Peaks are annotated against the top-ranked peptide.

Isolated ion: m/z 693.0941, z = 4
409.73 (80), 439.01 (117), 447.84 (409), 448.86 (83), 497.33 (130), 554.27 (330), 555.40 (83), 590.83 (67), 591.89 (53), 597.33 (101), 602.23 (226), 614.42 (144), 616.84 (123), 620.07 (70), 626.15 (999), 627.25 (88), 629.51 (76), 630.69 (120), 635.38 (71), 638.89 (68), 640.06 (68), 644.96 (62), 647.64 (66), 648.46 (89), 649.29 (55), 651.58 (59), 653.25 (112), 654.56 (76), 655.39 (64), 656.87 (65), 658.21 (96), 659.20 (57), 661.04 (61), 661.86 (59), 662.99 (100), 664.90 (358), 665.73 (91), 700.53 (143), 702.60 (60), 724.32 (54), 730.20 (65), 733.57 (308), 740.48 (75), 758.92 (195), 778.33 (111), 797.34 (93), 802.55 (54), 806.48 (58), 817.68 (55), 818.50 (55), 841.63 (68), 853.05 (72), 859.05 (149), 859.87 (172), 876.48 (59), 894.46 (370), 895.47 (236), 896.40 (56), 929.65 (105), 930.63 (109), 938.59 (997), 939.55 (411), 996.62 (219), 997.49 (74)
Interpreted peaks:
| m/z | ion |
|---|---|
| 447.84 | y10^2 |
| 497.33 | y5 |
| 554.27 | y6 |
| 555.40 | y6 iso1 |
| 602.23 | b19^3 |
| 635.38 | y7-H2O |
| 653.25 | y7 |
| 658.21 | b21^3 |
| 664.90 | y22^3 |
| 740.48 | y8 |
| 797.34 | y9 |
| 859.05 | y28^3 |
| 876.48 | y10-H2O |
| 894.46 | y10 |
| 895.47 | y10 iso1 |
| 996.62 | y22^2 |
Likeliest peptide: GHNGLQGLPGIAGHHGDQGAPGSVGPAGPR with an M+1 precursor
Estimated confidence: probable, 90%
Share of listed intensity explained: 32%
Measured neutral mass: 2768.347 Da (M+1 peak)
Order taken from the database: G1-H2, N3-L8, P9-G19, P26-R30

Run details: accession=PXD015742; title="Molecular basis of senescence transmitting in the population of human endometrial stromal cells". The sample was taken from Homo sapiens. Sample conditions: strain: endometrial stromal cells from menstrual blood; material: conditioned medium (secretome); treatment: untreated (young control); medium: serum-free DMEM/F12, 16 h conditioning. Cleaved with trypsin. The peptides were measured on LTQ Orbitrap Velos. Low-resolution MS/MS; allow 0.5 m/z on fragment masses.